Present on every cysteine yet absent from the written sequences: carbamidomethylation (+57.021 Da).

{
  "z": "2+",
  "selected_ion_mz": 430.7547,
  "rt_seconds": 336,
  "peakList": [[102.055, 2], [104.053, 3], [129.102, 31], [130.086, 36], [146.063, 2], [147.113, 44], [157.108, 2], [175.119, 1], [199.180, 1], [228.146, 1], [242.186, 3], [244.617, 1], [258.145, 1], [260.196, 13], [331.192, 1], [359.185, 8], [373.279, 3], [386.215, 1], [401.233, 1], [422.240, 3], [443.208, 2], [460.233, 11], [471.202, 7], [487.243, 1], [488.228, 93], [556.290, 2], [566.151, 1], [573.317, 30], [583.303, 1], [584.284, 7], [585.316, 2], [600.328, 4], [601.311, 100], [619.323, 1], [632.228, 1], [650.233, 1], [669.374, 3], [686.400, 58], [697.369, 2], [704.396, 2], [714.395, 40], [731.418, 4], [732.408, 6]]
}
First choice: RAMEILK - favoured, 80%; alternatively RAMELLK - outside chance, 20%
These differ only by I and L, which have the same mass.
Neutral mass: 859.495 Da
Marked peaks, taking the likeliest candidate:
147.11: y1
260.20: y2
373.28: y3
704.40: y6
228.15: b2
359.19: b3
488.23: b4
244.62: b4 2+
601.31: b5
714.40: b6
129.10: y1-H2O
130.09: y1-NH3
242.19: y2-H2O
471.20: b4-NH3
583.30: b5-H2O
584.28: b5-NH3
697.37: b6-NH3
331.19: a3
460.23: a4
573.32: a5
686.40: a6
422.24: parent-NH3 2+
102.06: immonium E
104.05: immonium M

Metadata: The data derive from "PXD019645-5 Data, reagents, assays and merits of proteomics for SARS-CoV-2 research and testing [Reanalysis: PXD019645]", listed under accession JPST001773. Digestion of the proteins employed trypsin. For these measurements the instrument was Orbitrap Fusion Lumos.